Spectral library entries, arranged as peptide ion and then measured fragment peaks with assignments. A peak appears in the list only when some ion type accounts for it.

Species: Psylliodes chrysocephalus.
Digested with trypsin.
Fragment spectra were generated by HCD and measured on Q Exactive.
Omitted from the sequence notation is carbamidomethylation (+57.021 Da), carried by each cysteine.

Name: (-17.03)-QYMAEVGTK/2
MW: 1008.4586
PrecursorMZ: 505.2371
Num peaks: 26
72.081 165 imm(V)
74.061 47 imm(T)
84.045 117 a1
84.081 118 imm(K-NH3)
102.055 207 imm(E)
104.053 999 imm(M)
129.102 251 y1-H2O
130.086 105 y1-NH3
136.076 371 imm(Y)
147.113 254 y1
175.090 67 int MA-CO
201.087 136 int AE
203.084 66 int MA
247.107 323 a2
248.161 72 y2
305.181 390 y3
332.127 63 int MAE
368.188 87 y7 2+
404.250 350 y4
406.143 356 b3
477.179 67 b4
515.281 91 y5-H2O
533.293 297 y5
586.319 57 y6-H2O
604.330 611 y6
735.368 154 y7
Probability correct: 0.99

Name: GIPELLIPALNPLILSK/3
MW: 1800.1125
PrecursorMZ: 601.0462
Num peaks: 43
129.102 62 y1-H2O
141.102 137 int PA-CO
143.118 769 a2
147.113 91 y1
169.097 214 int PA
171.113 180 b2
173.129 31 int LS-CO
183.150 80 int IP-CO
199.108 90 int PE-CO
199.181 64 int LL-CO
201.123 57 int LS
211.144 132 int IP
227.102 371 int PE
227.175 104 int LL
228.133 101 int LN
234.145 153 y2
243.134 34 int EL
282.180 119 int IPA
324.227 153 int LIP
325.186 86 int LNP
335.728 349 y6 2+
340.186 657 int IPE
347.229 215 y3
379.196 27 b4-H2O
392.750 67 y7 2+
396.224 285 int PALN
437.312 60 int LLIP
438.270 96 int LNPL
453.271 730 int IPEL
460.314 191 y4
482.297 34 a5
510.292 162 b5
533.337 440 y10 2+
566.354 670 int PELLI
573.397 82 y5
595.381 66 a6
606.363 61 int PALNPL
623.375 207 b6
670.449 999 y6
784.495 387 y7
897.576 178 y8
968.606 96 y9
1065.664 474 y10
Probability correct: 0.99

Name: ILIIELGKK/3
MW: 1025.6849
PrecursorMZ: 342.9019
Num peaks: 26
84.045 15 imm(E-H2O)
84.081 35 imm(K-NH3)
86.097 999 imm(L/I)
102.055 25 imm(E)
129.102 76 y1-H2O
130.086 13 y1-NH3
147.113 44 y1
186.123 61 int GK
199.180 567 a2
215.139 20 int IE-CO
223.160 14 y4 2+
227.175 183 b2
243.134 33 int IE
275.208 20 y2
299.208 20 int LGK
332.230 58 y3
340.258 28 b3
356.217 25 int IIE
400.765 68 y7 2+
445.313 75 y4
457.309 23 y8 2+
469.304 12 int LIIE
556.343 40 y5-H2O
574.355 163 y5
687.440 210 y6
800.526 18 y7
Probability correct: 0.99